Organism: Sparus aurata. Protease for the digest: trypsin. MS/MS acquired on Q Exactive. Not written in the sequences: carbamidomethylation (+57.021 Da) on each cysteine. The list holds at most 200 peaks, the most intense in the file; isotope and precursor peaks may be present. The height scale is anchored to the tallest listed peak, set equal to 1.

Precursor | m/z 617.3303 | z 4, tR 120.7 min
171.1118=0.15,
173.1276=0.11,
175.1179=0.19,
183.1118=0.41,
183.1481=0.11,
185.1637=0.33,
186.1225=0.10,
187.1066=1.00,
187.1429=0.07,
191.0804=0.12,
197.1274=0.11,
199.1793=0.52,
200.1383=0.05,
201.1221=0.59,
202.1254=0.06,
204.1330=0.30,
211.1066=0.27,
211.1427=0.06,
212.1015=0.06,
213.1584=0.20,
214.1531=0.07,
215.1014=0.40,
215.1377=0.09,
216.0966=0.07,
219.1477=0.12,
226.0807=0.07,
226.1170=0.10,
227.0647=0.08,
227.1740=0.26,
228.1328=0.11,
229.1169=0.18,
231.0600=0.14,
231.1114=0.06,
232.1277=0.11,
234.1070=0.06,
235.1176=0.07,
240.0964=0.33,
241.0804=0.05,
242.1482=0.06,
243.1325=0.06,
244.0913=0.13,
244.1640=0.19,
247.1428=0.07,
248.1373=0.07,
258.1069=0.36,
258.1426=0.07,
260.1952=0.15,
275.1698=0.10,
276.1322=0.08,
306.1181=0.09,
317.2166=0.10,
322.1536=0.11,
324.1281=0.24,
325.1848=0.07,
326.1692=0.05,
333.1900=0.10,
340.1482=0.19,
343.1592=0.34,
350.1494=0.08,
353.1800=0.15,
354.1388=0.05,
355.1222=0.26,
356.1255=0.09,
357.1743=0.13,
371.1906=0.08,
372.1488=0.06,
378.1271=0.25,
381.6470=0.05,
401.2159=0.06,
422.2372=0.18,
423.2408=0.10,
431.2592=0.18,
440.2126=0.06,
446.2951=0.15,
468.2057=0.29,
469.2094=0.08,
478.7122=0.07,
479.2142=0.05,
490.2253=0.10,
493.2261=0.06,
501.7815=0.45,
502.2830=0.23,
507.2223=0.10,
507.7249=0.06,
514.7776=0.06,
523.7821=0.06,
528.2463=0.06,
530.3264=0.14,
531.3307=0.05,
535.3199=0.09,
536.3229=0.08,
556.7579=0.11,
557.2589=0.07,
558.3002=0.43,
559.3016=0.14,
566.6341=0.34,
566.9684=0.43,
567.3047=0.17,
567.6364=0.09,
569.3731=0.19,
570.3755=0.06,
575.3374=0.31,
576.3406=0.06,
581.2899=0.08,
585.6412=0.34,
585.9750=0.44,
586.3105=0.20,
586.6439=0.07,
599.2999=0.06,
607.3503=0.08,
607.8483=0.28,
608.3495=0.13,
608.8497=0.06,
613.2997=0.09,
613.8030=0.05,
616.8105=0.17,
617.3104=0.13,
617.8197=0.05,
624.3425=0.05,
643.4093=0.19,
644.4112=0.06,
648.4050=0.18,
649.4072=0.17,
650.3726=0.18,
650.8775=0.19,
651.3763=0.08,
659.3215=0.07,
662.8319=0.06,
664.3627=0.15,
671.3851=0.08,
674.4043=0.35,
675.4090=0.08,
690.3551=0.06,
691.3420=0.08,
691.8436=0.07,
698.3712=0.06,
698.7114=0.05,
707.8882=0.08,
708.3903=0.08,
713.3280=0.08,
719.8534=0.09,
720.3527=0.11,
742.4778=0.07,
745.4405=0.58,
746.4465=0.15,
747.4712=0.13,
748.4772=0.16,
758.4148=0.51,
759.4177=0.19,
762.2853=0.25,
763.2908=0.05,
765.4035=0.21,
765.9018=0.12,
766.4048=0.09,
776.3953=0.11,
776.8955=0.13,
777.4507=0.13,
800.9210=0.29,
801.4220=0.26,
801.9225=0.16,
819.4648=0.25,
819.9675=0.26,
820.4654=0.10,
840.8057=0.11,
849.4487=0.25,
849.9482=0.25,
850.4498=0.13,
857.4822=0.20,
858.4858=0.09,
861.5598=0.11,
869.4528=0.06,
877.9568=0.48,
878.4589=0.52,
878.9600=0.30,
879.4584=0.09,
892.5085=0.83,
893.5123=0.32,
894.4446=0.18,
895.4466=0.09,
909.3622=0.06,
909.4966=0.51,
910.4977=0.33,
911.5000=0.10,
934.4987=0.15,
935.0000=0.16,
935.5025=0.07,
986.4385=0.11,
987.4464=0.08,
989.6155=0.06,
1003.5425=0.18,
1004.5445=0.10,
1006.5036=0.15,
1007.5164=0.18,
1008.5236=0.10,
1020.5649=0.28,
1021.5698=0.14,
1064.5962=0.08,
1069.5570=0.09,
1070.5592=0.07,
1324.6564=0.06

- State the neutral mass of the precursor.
  2465.292 Da, from (m/z − 1.00728) × 4.

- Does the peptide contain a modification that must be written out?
  No, nothing to report.

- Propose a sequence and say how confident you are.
  EVEQLLGPADDTRYHVLVNLGK
Reliability: near certain

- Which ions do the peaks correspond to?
  - 204.13: y2+
- 317.22: y3+
- 431.26: y4+
- 530.33: y5+
- 643.41: y6+
- 742.48: y7+
- 650.37: y11++
- 707.89: y12++
- 765.40: y13++
- 800.92: y14++
- 849.45: y15++
- 566.63: y15+++
- 877.96: y16++
- 585.64: y16+++
- 934.50: y17++
- 229.12: b2+
- 599.30: b5+
- 186.12: y2-H2O+
- 187.11: y2-NH3+
- 869.45: y16-NH3++
- 211.11: b2-H2O+
- 340.15: b3-H2O+
- 468.21: b4-H2O+
- 581.29: b5-H2O+
- 201.12: a2+
- 226.12: int GPA
- 353.18: int EQL-H2O
- 357.17: int VEQ
- 371.19: int EQL
- 202.13: a2+ iso1
- 469.21: b4-H2O+ iso1
- 531.33: y5+ iso1
- 566.97: y15+++ iso1
- 567.30: y15+++ iso2
- 567.64: y15+++ iso3
- 585.98: y16+++ iso1
- 586.31: y16+++ iso2
- 586.64: y16+++ iso3
- 644.41: y6+ iso1
- 650.88: y11++ iso1
- 651.38: y11++ iso2
- 708.39: y12++ iso1
- 765.90: y13++ iso1
- 766.40: y13++ iso2
- 801.42: y14++ iso1
- 801.92: y14++ iso2
- 849.95: y15++ iso1
- 850.45: y15++ iso2
- 878.46: y16++ iso1
- 878.96: y16++ iso2
- 879.46: y16++ iso3
- 935.00: y17++ iso1
- 935.50: y17++ iso2

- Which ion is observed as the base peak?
  Peak at m/z 187.1066, assigned y2-NH3+: the last 2 residues (GK), charge 1+ after loss of ammonia.